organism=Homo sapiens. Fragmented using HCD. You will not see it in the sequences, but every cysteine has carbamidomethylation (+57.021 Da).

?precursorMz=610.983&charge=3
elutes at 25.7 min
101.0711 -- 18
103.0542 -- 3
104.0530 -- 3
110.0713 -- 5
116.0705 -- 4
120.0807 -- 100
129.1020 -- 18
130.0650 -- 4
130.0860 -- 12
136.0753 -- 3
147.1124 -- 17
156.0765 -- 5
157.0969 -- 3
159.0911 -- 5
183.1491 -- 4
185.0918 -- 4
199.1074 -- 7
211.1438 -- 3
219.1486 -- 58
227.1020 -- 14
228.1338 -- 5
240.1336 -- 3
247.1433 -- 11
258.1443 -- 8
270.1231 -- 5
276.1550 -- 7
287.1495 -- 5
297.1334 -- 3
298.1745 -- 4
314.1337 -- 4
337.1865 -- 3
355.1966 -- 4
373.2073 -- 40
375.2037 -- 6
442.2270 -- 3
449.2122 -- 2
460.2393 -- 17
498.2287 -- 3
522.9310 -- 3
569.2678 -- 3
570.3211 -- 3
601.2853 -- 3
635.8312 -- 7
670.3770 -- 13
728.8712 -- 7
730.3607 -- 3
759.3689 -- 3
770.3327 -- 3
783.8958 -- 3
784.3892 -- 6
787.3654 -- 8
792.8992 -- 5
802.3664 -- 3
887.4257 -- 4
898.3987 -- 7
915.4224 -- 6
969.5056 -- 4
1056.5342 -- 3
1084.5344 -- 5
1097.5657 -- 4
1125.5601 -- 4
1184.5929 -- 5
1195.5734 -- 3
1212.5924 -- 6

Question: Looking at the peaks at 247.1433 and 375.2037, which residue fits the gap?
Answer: Gap 128.0604: glutamine (Q), residue mass 128.0586.

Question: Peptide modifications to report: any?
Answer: No, there is none to report.

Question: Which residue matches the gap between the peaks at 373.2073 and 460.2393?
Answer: Gap of 87.0320 observed, consistent with residue mass 87.0320 for serine (S).

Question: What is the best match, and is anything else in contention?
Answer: FVQWMQRGQPLSPEK (prob. 99%)

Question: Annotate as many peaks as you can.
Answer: y1 = 147.1124 | y2 = 276.1550 | y3 = 373.2073 | y4 = 460.2393 | y6 = 670.3770 | y11^2 = 635.8312 | y12^2 = 728.8712 | y13^2 = 792.8992 | b2 = 247.1433 | b3 = 375.2037 | y1-18 = 129.1020 | y1-17 = 130.0860 | y2-18 = 258.1443 | y3-18 = 355.1966 | y4-18 = 442.2270 | y13-18^2 = 783.8958 | y13-17^2 = 784.3892 | b6-18 = 802.3664 | a2 = 219.1486 | SP-28 internal = 157.0969 | PL-28 internal = 183.1491 | SP internal = 185.0918 | PE-28 internal = 199.1074 | PL internal = 211.1438 | PE internal = 227.1020 | VQ internal = 228.1338 | PLS internal = 298.1745 | SPE internal = 314.1337 | immonium Q = 101.0711 | immonium M = 104.0530 | immonium F = 120.0807 | immonium W = 159.0911

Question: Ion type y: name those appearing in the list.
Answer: y1, y2, y3, y4, y6, y11, y12 and y13.

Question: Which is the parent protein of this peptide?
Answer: Immunoglobulin heavy constant mu (IGHM, P01871), residues 362 to 376.

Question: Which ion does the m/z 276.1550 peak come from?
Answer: m/z 276.1550 is labelled y2, which refers to the last 2 residues (EK), charge 1+.

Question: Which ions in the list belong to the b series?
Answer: b2 and b3.